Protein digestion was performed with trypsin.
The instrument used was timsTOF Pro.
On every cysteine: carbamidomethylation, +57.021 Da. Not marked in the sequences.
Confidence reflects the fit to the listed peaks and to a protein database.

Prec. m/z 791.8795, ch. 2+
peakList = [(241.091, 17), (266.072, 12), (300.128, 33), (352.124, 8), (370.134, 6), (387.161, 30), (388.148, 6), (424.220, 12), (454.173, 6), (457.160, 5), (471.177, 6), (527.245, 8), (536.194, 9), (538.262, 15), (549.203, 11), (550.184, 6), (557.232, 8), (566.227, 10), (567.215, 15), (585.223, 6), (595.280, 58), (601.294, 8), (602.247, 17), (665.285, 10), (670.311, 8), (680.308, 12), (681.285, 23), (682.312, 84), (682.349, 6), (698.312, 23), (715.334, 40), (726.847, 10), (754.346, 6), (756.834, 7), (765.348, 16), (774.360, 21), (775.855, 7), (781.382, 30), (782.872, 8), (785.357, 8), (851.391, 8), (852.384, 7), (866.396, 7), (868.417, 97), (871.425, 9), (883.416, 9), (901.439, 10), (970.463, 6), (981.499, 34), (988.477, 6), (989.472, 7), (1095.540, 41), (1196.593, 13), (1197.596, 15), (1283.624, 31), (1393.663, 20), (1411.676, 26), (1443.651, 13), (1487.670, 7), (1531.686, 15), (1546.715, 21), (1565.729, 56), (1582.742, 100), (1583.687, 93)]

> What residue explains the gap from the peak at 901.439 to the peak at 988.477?
That is a gap of 87.038, so it matches serine (S) (residue mass 87.032).

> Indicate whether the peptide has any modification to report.
No modifications to list.

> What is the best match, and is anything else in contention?
NGQSTNLSVSGNYNK 99%

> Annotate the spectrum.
[(300.128, "b3+"), (370.134, "b4-NH3+"), (387.161, "b4+"), (424.220, "y3+"), (471.177, "b5-NH3+"), (538.262, "y4+"), (585.223, "b6-NH3+"), (595.280, "y5+"), (602.247, "b6+"), (665.285, "y6-NH3+"), (682.312, "y6+"), (698.312, "b7-NH3+"), (715.334, "b7+"), (781.382, "y7+"), (782.872, "parent-H2O++"), (851.391, "y8-NH3+"), (868.417, "y8+"), (883.416, "b9-H2O+"), (901.439, "b9+"), (970.463, "b10-H2O+"), (981.499, "y9+"), (988.477, "b10+"), (989.472, "b10+ isotope"), (1095.540, "y10+"), (1196.593, "y11+"), (1197.596, "y11+ isotope"), (1283.624, "y12+"), (1393.663, "y13-H2O+"), (1411.676, "y13+"), (1582.742, "parent+")]

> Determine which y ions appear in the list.
y3, y4, y5, y6, y7, y8, y9, y10, y11, y12 and y13.